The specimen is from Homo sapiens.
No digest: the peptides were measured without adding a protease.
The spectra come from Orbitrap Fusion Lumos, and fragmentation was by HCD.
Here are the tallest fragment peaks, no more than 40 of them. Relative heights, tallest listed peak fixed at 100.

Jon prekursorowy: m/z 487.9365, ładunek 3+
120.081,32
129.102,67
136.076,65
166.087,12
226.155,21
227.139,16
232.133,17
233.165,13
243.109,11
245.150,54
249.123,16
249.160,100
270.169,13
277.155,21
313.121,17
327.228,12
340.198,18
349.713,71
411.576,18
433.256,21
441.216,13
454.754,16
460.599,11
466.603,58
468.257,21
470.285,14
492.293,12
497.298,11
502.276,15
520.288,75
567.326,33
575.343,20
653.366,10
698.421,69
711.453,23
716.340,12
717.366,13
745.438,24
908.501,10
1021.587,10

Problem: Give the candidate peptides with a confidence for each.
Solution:
#1 RYLSPKYIKM(ox)F, probability 0.99

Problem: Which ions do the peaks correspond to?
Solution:
166.087  y1
313.121  y2
441.216  y3
717.366  y5
433.256  b3
520.288  b4
745.438  b6
908.501  b7
454.754  b7++
1021.587  b8
575.343  b9++
249.123  y2-CH4SO
653.366  y5-CH4SO
502.276  b4-H2O
492.293  a4
466.603  p-CH4SO+++
120.081  imm(F)
136.076  imm(Y)

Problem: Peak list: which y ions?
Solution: y1, y2, y3 and y5.

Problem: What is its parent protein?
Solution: Eukaryotic initiation factor 4A-I (EIF4A1, P60842), residues 169 to 179.

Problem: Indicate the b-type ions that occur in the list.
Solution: b3, b4, b6, b7, b8 and b9.